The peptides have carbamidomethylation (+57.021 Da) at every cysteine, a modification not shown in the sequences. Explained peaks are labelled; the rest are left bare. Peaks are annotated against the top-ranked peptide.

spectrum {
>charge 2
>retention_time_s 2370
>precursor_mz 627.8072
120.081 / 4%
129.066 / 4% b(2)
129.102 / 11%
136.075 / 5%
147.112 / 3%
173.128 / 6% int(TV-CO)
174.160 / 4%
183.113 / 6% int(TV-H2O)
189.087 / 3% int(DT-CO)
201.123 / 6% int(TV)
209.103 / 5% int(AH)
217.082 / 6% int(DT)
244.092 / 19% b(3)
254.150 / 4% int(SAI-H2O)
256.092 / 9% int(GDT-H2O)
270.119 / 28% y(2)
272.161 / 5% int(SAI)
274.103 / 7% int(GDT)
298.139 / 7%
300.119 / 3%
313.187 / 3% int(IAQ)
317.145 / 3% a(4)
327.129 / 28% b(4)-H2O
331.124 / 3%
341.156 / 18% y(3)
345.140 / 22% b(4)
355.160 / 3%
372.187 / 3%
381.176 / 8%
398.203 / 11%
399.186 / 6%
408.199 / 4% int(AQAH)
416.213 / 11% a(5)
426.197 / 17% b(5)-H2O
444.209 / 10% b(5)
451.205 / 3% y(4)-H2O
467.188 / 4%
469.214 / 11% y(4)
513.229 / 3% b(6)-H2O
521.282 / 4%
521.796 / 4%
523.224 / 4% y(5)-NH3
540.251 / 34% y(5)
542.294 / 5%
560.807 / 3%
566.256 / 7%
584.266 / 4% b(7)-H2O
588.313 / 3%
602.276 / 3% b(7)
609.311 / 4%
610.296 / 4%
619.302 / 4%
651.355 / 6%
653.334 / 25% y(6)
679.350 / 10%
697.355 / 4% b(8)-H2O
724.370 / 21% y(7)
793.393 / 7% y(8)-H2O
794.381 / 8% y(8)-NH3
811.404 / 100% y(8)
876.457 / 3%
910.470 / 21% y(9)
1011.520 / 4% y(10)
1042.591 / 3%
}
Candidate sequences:
1. AGDTVSAIAQAHN 99%
Modifications: none
Chemical formula: C51H83N17O20
Theoretical neutral mass: 1253.6000 Da
Cleavages seen: 10 of 12
Order not shown by the fragments: A1-G2, H12-N13

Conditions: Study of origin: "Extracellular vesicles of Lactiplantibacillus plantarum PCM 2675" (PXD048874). Experimental condition: organism: Lactiplantibacillus plantarum; strain: PCM 2675; material: extracellular vesicles; medium: MRS agar. Digested with trypsin. Acquisition was done on Q Exactive HF.